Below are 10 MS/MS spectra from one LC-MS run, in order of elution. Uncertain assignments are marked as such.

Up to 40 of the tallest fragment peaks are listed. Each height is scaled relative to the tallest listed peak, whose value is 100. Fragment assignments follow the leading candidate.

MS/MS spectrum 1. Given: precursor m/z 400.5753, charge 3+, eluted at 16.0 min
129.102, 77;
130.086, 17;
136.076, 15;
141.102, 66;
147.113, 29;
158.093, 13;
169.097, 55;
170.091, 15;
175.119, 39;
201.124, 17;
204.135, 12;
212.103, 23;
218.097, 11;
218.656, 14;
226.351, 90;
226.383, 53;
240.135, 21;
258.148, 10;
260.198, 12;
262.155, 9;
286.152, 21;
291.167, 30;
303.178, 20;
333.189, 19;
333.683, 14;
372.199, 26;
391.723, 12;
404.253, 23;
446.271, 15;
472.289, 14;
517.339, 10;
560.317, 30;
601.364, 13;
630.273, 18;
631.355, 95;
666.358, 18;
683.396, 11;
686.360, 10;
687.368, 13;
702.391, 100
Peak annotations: 129.102: y1-H2O, 130.086: y1-NH3, 147.113: y1, 204.135: y2, 291.167: y3, 333.189: b6-H2O^2, 333.683: b6-NH3^2, 404.253: y4, 446.271: b8-H2O^2, 517.339: y5, 666.358: b6-NH3, 683.396: b6
Proposed sequence: KRPVSDLLSGK
Match probability: 99%
PTMs: none
Calculated monoisotopic mass: 1198.7034 Da
Precursor mass error: +0.6 ppm
From protein: Tyrosine-protein phosphatase non-receptor type 21 (PTPN21, Q16825)
Species: Homo sapiens

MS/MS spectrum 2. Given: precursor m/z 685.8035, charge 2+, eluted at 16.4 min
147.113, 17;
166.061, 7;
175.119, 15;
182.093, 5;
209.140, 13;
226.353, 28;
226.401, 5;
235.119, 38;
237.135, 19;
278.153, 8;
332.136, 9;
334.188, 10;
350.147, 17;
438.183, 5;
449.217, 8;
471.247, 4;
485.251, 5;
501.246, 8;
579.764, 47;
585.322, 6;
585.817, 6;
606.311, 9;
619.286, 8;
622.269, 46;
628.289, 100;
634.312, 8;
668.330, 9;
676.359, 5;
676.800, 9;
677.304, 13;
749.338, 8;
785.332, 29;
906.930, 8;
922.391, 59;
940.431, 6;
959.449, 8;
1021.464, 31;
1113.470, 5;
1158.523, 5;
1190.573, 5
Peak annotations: 147.113: y1, 209.140: internal HV-CO, 235.119: internal PH, 237.135: internal HV, 278.153: y2, 332.136: b3-H2O, 334.188: internal PHV, 350.147: b3, 438.183: y3, 449.217: b4, 471.247: internal PHVH, 579.764: y9^2, 619.286: y10-H2O^2, 622.269: y5, 628.289: y10^2, 634.312: internal PHVHY, 676.800: precursor-H2O^2, 677.304: precursor-H2O^2 isotope, 749.338: b6, 785.332: y6, 922.391: y7, 1021.464: y8, 1158.523: y9
Proposed sequence: DPHVHYPSC(cam)MK
Match probability: 99%
PTMs: carbamidomethylation on C9
Calculated monoisotopic mass: 1369.5907 Da
Precursor mass error: +1.3 ppm
From protein: Glucocorticoid-induced transcript 1 protein (GLCCI1, Q86VQ1)
Species: Homo sapiens

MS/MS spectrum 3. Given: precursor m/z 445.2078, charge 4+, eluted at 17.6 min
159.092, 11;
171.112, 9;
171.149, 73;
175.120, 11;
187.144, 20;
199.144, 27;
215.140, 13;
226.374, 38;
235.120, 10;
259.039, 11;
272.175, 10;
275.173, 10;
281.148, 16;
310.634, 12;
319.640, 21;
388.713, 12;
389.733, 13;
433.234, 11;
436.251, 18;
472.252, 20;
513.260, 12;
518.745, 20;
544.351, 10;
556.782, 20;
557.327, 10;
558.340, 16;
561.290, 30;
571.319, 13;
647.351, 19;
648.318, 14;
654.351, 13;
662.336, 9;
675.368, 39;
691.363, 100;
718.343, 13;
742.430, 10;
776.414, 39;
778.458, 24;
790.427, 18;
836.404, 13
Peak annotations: 275.173: y3, 389.733: y8^2, 513.260: y10^2, 544.351: y6, 556.782: y11^2, 778.458: y8
Proposed sequence: DGPHC(cam)VSSC(cam)PHGVLGAK
Match probability: 90%
PTMs: carbamidomethylation on C5 and carbamidomethylation on C9
Calculated monoisotopic mass: 1776.8036 Da
Precursor mass error: -0.8 ppm
From protein: Receptor tyrosine-protein kinase erbB-3 (ERBB3, P21860)
Species: Homo sapiens

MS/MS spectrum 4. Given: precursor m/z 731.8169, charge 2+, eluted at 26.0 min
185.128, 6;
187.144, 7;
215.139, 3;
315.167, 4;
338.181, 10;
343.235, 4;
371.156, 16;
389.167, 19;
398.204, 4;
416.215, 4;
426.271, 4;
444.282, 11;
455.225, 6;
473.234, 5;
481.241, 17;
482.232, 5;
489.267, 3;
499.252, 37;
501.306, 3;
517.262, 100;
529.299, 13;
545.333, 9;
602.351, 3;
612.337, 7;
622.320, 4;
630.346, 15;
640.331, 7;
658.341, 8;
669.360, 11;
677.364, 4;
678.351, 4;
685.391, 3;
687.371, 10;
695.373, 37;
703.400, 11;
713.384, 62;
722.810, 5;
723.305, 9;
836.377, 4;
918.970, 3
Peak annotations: 722.810: precursor-H2O^2, 723.305: precursor-NH3^2, 836.377: y7
Proposed sequence: QEMTHMVNAMDR
Match probability: 60%

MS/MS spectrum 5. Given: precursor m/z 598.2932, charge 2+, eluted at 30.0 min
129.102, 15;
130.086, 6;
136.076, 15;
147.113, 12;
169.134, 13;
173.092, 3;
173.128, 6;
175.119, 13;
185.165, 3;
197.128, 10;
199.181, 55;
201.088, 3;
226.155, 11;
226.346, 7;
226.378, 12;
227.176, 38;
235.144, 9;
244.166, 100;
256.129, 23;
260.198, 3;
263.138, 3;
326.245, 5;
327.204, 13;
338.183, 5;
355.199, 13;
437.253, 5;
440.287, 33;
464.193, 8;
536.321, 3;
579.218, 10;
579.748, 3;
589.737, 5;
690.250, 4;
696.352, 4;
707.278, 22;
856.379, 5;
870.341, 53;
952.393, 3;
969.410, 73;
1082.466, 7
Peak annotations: 136.076: Imm-Y, 175.119: y1, 199.181: a2, 227.176: b2, 235.144: internal VY-CO, 263.138: internal VY, 326.245: b3, 464.193: y3, 579.218: y4, 690.250: y5-NH3, 707.278: y5, 870.341: y6, 969.410: y7
Proposed sequence: LIVYQDC(cam)ER
Match probability: 99%
PTMs: carbamidomethylation on C7
Calculated monoisotopic mass: 1194.5703 Da
Precursor mass error: +1.3 ppm
From protein: Folliculin-interacting protein 1 (FNIP1, Q8TF40)
Species: Homo sapiens

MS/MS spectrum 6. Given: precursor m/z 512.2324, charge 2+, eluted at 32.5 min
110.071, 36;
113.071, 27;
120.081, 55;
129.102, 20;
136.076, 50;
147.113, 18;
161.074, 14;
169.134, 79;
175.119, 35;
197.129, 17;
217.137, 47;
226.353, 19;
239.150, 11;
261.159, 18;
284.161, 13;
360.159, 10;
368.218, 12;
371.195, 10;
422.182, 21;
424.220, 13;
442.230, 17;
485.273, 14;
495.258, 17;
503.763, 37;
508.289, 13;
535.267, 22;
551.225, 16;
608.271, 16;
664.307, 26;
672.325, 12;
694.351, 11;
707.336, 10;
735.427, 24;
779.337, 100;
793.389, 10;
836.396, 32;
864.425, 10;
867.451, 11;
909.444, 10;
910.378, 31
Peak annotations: 175.119: y1, 217.137: a2, 360.159: b3, 422.182: y3, 551.225: y4, 664.307: y5, 779.337: y6, 910.378: y7
Proposed sequence: LMDLEC(cam)SR
Match probability: 99%
PTMs: carbamidomethylation on C6
Calculated monoisotopic mass: 1022.4525 Da
Precursor mass error: -2.2 ppm
From protein: Exocyst complex component 3 (EXOC3, O60645)
Species: Homo sapiens

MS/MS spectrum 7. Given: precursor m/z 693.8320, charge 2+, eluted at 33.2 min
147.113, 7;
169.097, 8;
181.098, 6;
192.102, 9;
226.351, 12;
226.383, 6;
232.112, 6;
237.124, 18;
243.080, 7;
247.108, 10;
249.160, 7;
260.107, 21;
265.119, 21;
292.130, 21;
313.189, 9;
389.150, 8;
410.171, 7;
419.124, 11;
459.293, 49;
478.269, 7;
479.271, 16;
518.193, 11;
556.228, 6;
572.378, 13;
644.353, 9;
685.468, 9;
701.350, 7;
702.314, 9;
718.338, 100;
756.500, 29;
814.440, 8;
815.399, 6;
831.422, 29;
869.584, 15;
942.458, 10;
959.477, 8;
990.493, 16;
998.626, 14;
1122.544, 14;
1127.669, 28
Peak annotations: 147.113: y1, 237.124: a2, 247.108: b2-H2O, 265.119: b2, 410.171: b3-H2O, 718.338: y7, 831.422: y8, 942.458: y9-NH3, 959.477: y9, 1122.544: y10
Proposed sequence: YTYQLPGNESSK
Match probability: 90%
PTMs: none
Calculated monoisotopic mass: 1385.6463 Da
Precursor mass error: +2.3 ppm
From protein: Isoform 5 of Synaptotagmin-like protein 2 (SYTL2, Q9HCH5-7)
Species: Homo sapiens
Likely interfering peptide: VC(cam)EEIAIIPSKK [z=2] - 260.107: b2, 389.150: b3, 459.293: y4, 518.193: b4, 572.378: y5, 702.314: b6, 756.500: y7, 815.399: b7, 869.584: y8, 998.626: y9, 1127.669: y10

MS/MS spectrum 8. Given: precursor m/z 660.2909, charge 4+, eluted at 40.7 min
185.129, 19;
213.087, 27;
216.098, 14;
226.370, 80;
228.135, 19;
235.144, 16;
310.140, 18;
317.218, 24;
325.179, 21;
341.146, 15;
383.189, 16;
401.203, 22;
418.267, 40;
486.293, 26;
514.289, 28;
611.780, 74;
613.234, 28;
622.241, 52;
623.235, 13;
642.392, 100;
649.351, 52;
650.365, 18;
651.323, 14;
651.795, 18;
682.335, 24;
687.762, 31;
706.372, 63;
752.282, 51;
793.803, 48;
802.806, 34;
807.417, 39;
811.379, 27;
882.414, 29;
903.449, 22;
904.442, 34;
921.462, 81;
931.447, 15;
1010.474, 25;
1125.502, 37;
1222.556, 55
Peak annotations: 216.098: internal NT, 228.135: b2, 325.179: y5^2, 613.234: b11-H2O^2, 622.241: b11^2, 649.351: y5, 687.762: b12^2, 706.372: y6, 752.282: b13^2, 793.803: b14-H2O^2, 802.806: b14^2, 807.417: y7, 903.449: y8-H2O, 904.442: y8-NH3, 921.462: y8
Proposed sequence: VQHC(cam)HYC(cam)GGSGMETINTGPFVMR
Match probability: 90%
PTMs: carbamidomethylation on C4 and carbamidomethylation on C7
Calculated monoisotopic mass: 2637.1345 Da
Precursor mass error: -0.0 ppm
From protein: DnaJ homolog subfamily A member 3, mitochondrial (DNAJA3, Q96EY1)
Species: Homo sapiens

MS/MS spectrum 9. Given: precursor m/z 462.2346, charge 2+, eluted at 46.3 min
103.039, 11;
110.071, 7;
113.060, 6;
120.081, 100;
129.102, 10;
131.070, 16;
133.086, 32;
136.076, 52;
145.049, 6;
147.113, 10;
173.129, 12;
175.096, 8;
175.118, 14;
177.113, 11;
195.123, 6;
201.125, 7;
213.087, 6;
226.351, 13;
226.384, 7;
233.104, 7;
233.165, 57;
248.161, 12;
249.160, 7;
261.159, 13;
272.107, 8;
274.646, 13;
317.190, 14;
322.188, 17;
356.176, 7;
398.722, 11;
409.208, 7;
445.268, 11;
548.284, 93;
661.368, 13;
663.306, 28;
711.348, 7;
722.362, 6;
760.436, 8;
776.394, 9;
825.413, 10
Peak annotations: 120.081: Imm-F, 175.118: y1, 213.087: internal DP, 233.165: a2, 261.159: b2, 274.646: y4^2, 322.188: y2, 548.284: y4, 663.306: y5, 776.394: y6
Proposed sequence: FLDPEFR
Match probability: 99%
PTMs: none
Calculated monoisotopic mass: 922.4549 Da
Precursor mass error: -0.2 ppm
From protein: Zinc finger protein 318 (ZNF318, Q5VUA4)
Species: Homo sapiens

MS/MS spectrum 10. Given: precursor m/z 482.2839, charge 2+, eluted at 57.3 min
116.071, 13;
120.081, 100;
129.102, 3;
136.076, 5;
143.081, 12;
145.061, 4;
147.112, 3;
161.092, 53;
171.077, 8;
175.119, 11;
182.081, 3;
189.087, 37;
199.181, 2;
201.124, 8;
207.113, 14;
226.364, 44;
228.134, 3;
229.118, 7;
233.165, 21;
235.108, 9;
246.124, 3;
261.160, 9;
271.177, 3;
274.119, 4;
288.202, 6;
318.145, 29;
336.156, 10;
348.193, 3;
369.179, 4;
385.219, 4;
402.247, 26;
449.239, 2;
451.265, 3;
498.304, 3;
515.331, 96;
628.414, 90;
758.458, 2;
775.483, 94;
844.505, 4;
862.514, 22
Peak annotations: 120.081: Imm-F, 161.092: a2, 171.077: b2-H2O, 175.119: y1, 189.087: b2, 207.113: internal SF-CO, 228.134: internal LN, 233.165: internal FL-CO, 235.108: internal SF, 261.160: internal FL, 271.177: y2-NH3, 288.202: y2, 318.145: b3-H2O, 336.156: b3, 348.193: internal SFL, 385.219: y3-NH3, 402.247: y3, 449.239: b4, 498.304: y4-NH3, 515.331: y4, 628.414: y5, 758.458: y6-NH3, 775.483: y6, 844.505: y7-H2O, 862.514: y7
Proposed sequence: TSFLLNLR
Match probability: 99%
PTMs: none
Calculated monoisotopic mass: 962.5549 Da
Precursor mass error: -1.7 ppm
From protein: Unconventional myosin-Ic (MYO1C, O00159)
Species: Homo sapiens

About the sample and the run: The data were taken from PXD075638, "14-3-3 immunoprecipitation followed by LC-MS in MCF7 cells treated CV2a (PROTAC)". Source organism: Homo sapiens. The study tests whether a molecular glue-based PROTAC (CV2a), linking a 14-3-3/ERα stabilizer to a VHL ligand, stabilizes the 14-3-3/ERα complex in cells. MCF7 cells were treated with vehicle (DMSO) or 10 µM CV2a for 6 or 24 h, and endogenous 14-3-3 was immunoprecipitated and its interactors were profiled by label-free LC-MS/MS. Enzyme: trypsin. Recorded with HCD fragmentation (instrument: Orbitrap Exploris 480).